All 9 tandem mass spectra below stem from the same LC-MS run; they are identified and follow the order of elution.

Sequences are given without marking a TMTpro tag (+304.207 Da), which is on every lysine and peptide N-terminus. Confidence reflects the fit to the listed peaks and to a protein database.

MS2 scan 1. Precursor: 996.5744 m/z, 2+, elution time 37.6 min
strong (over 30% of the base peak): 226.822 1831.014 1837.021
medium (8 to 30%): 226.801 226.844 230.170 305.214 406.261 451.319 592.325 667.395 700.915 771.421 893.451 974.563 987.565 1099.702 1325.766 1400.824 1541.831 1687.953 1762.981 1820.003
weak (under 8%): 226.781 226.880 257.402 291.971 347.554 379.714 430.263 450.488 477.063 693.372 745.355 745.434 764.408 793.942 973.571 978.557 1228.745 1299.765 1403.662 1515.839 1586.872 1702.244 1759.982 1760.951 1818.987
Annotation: 451.319: y1 +K | 667.395: y3 +SE | 1099.702: y4 +K | 1228.745: y5 +E | 1299.765: y6 +A | 1400.824: y7 +T | 700.915: y7^2+ | 1515.839: y8 +D | 1586.872: y9 +A | 793.942: y9^2+ | 406.261: b1 +T | 592.325: b3 +AD | 693.372: b4 +T | 764.408: b5 +A | 893.451: b6 +E | 1325.766: b7 +K | 1541.831: b9 +SE | 771.421: b9^2+ | 987.565: precursor-H2O^2+ | 305.214: cleaved tag
Matches:
- TADTAEKSEK [0.99]

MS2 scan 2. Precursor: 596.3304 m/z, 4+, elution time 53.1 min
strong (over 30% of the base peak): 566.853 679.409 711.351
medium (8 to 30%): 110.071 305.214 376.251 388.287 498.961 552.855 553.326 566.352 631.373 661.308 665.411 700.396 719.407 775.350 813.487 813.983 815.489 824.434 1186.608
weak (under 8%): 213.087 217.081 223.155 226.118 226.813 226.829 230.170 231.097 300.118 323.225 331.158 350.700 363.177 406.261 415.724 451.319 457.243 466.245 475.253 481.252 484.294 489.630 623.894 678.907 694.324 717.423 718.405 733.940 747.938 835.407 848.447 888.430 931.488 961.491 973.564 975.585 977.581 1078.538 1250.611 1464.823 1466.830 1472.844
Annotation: 661.308: y5 | 331.158: y5^2+ | 775.350: y6 +N | 888.430: y7 +I | 1250.611: y10 +PQH | 406.261: b1 +T | 553.326: b2 +F | 700.396: b3 +F | 566.853: b4^2+ +K | 679.409: b6^2+ +PQ | 747.938: b7^2+ +H | 498.961: b7^3+ | 711.351: y6-CH4SO | 824.434: y7-CH4SO | 961.491: y8-CH4SO | 1186.608: y10-CH4SO | 226.118: internal PQ | 363.177: internal PQH | 110.071: imm H | 305.214: cleaved tag
Matches:
- TFFKPQHINPNQM[Oxidation]R [0.99]

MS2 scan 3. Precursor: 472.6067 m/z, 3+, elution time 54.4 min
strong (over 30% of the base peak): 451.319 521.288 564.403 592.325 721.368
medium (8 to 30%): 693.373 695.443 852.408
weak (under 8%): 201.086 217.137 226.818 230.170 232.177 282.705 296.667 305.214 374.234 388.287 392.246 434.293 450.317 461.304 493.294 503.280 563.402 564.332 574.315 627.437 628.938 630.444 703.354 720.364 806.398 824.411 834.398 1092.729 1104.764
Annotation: 451.319: y1 +K | 564.403: y2 +L | 282.705: y2^2+ | 695.443: y3 +M | 392.246: b1 +S | 521.288: b2 +E | 592.325: b3 +A | 721.368: b4 +E | 852.408: b5 +M | 434.293: y1-NH3 | 503.280: b2-H2O | 574.315: b3-H2O | 703.354: b4-H2O | 834.398: b5-H2O | 493.294: a2 | 564.332: a3 | 693.373: a4 | 824.411: a5 | 201.086: internal EA | 305.214: cleaved tag
Matches:
- SEAEMLK [0.99]

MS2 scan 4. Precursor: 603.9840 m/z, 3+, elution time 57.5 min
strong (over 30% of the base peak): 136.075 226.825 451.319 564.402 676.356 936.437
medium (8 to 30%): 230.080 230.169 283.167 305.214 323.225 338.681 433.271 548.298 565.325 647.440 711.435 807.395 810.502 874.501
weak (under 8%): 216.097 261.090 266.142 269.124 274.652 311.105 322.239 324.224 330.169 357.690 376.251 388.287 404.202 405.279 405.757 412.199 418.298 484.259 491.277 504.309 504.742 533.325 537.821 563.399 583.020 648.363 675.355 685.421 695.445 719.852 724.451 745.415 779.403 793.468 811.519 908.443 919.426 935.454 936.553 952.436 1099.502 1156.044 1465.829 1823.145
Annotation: 451.319: y1 +K | 564.402: y2 +L | 711.435: y3 +M[Oxidation] | 874.501: y4 +Y | 433.271: b1 +Q | 548.298: b2 +D | 676.356: b3 +Q | 807.395: b4 +M | 936.437: b5 +E | 1099.502: b6 +Y | 647.440: y3-CH4SO | 810.502: y4-CH4SO | 405.279: a1 | 648.363: a3 | 779.403: a4 | 908.443: a5 | 261.090: internal ME | 311.105: internal YM[Oxidation] | 136.075: imm Y | 305.214: cleaved tag
Matches:
- QDQMEYM[Oxidation]LK [0.99]

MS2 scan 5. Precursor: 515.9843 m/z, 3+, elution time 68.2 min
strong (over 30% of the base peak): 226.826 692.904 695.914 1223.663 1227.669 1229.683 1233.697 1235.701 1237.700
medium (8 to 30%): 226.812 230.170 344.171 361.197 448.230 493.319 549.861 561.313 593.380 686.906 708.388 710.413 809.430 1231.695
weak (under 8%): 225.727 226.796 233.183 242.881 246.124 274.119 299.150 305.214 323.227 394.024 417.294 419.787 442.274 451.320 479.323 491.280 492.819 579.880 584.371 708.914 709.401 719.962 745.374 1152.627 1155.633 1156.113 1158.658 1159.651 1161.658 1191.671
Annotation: 361.197: y2 +WR | 448.230: y3 +S | 561.313: y4 +L | 708.388: y5 +F | 809.430: y6 +T | 419.787: b2^2+ +KT | 493.319: b3^2+ +F | 549.861: b4^2+ +L | 593.380: b5^2+ +S | 344.171: y2-NH3 | 584.371: b5-H2O^2+ | 305.214: cleaved tag
Matches:
- KTFLSWR [0.99]

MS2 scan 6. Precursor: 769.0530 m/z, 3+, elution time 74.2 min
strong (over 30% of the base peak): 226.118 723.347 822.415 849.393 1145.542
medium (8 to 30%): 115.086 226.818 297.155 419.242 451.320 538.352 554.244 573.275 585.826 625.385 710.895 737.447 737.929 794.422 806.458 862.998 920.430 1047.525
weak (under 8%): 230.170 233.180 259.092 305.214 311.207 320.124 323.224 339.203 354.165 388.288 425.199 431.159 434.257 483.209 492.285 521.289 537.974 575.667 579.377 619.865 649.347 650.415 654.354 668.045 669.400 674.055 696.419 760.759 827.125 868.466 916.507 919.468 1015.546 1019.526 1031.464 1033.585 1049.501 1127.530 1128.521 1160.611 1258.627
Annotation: 419.242: y3 +MIR | 849.393: y7 | 425.199: y7^2+ | 920.430: y8 +A | 1145.542: y10 +PQ | 573.275: y10^2+ | 1258.627: y11 +I | 434.257: b1 +E | 521.289: b2 +S | 723.347: b4 +SD | 822.415: b5 +V | 919.468: b6 +P | 1047.525: b7 +Q | 1160.611: b8 +I | 1031.464: y9-NH3 | 1127.530: y10-H2O | 1128.521: y10-NH3 | 794.422: a5 | 1019.526: a7 | 226.118: internal PQ | 297.155: internal PQA | 339.203: internal PQI | 431.159: internal PSMD | 305.214: cleaved tag
Matches:
- ESSDVPQIPQAPSMDMIR [0.99]

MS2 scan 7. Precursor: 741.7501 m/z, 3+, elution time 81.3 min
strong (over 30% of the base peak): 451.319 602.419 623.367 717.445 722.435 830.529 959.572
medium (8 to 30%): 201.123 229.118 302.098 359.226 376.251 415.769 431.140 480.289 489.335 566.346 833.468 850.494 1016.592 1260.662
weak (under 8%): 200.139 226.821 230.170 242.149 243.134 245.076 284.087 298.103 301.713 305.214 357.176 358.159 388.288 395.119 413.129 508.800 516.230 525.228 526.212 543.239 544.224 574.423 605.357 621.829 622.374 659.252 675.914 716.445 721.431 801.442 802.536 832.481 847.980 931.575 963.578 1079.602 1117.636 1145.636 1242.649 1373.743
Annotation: 451.319: y1 +K | 566.346: y2 +D | 623.367: y3 +G | 722.435: y4 +V | 850.494: y5 +Q | 963.578: y6 +L | 376.251: b1 +A | 489.335: b2 +L | 602.419: b3 +I | 717.445: b4 +D | 830.529: b5 +L | 959.572: b6 +E | 1016.592: b7 +G | 1145.636: b8 +E | 1260.662: b9 +D | 1373.743: b10 +L | 605.357: y3-H2O | 832.481: y5-H2O | 833.468: y5-NH3 | 1242.649: b9-H2O | 574.423: a3 | 802.536: a5 | 931.575: a6 | 1117.636: a8 | 201.123: internal ID-CO | 229.118: internal ID | 242.149: internal LQ | 243.134: internal LE | 245.076: internal ED | 284.087: internal GED-H2O | 302.098: internal GED | 357.176: internal DLQ | 358.159: internal DLE | 431.140: internal EGED | 305.214: cleaved tag
Matches:
- ALIDLEGEDLQVGDK [0.99]

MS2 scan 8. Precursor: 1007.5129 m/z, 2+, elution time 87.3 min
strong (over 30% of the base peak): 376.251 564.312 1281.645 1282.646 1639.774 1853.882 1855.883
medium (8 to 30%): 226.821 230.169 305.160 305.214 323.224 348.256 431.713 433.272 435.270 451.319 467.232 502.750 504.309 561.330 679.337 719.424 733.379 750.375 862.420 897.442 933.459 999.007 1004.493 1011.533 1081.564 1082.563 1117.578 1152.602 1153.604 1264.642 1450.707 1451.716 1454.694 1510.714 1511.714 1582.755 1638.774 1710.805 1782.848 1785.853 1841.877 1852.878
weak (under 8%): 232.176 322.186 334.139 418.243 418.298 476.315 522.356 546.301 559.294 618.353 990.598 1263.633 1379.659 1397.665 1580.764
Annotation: 322.186: y2 +FR | 435.270: y3 +L | 564.312: y4 +E | 679.337: y5 +D | 750.375: y6 +A | 897.442: y7 +F | 1081.564: y9 +AL | 1152.602: y10 +A | 1281.645: y11 +E | 1510.714: y14 +GGD | 1638.774: y16 +GA | 376.251: b1 +A | 433.272: b2 +G | 504.309: b3 +A | 561.330: b4 +G | 618.353: b5 +G | 733.379: b6 +D | 862.420: b7 +E | 933.459: b8 +A | 1004.493: b9 +A | 1117.578: b10 +L | 1264.642: b11 +F | 1450.707: b13 +AD | 305.160: y2-NH3 | 418.243: y3-NH3 | 546.301: y4-H2O | 1263.633: y11-H2O | 348.256: a1 | 476.315: a3 | 334.139: internal FAD | 305.214: cleaved tag | 1082.563: y9 M+1 | 1451.716: b13 M+1
Matches:
- AGAGGDEAALFADELFR [0.99]

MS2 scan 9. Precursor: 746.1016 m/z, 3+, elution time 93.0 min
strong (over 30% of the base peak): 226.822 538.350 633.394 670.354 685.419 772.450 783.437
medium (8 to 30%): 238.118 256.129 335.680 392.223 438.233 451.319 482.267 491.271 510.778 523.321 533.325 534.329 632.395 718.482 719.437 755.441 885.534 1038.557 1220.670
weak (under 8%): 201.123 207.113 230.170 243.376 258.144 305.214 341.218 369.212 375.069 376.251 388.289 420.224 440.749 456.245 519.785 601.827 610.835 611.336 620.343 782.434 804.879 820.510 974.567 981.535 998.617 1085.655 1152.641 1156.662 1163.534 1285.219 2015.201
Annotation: 451.319: y1 +K | 538.350: y2 +S | 685.419: y3 +F | 772.450: y4 +S | 885.534: y5 +L | 998.617: y6 +L | 1085.655: y7 +S | 376.251: b1 +A | 523.321: b2 +F | 670.354: b3 +M[Oxidation] | 783.437: b4 +L | 981.535: b6 +PT | 1038.557: b7 +G | 534.329: y7-H2O^2+ | 719.437: b4-CH4SO | 974.567: b7-CH4SO | 1220.670: b9-H2O | 755.441: a4 | 201.123: internal LS | 238.118: internal PTG-H2O | 256.129: internal PTG | 258.144: internal GLS | 369.212: internal LPTG | 456.245: internal PTGLS | 305.214: cleaved tag
Matches:
- AFM[Oxidation]LPTGLSLLSFSK [0.99]

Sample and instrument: The sample analysed here came from Bdellovibrio bacteriovorus HD100. Sample conditions: strain: HD100 and K-12 MG1655; material: cell pellet; genotype: wild type; medium: Ca/HEPES buffer. Digestion of the proteins employed trypsin. Spectra from Orbitrap Fusion Lumos.